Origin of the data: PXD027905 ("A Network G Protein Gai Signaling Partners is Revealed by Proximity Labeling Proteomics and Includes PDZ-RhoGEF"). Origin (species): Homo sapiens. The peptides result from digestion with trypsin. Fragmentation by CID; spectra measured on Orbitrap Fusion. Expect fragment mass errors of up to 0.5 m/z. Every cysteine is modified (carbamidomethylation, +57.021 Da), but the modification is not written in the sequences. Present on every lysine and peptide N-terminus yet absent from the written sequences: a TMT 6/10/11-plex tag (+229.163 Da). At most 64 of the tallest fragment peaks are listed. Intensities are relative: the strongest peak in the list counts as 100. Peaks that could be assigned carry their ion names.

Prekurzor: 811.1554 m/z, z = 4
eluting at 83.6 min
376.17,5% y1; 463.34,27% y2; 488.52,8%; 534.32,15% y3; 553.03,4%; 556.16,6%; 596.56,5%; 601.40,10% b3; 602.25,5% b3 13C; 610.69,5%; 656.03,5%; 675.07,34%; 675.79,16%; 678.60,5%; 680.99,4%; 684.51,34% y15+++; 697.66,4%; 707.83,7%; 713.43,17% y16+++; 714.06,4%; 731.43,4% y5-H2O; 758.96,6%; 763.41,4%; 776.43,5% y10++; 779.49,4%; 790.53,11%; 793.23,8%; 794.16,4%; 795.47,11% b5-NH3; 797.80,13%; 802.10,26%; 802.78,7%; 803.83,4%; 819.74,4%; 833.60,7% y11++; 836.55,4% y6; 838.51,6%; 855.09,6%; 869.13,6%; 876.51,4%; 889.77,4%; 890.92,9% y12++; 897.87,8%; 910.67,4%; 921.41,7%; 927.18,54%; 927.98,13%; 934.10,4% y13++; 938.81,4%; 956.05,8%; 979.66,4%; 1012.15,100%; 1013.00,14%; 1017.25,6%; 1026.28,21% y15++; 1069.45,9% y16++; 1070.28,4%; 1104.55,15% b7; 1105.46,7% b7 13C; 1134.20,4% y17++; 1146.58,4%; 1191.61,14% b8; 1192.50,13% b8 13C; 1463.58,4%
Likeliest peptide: EIEPNYESPSSNNQDKDSSQASK (prob. 0.99)
Modified residues: only the fixed ones
Precursor error: -2.0 ppm
Bonds covered: 12 of 22
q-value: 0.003
Protein match: Inactive tyrosine-protein kinase PEAK1 (PEAK1, Q9H792)
Species: Homo sapiens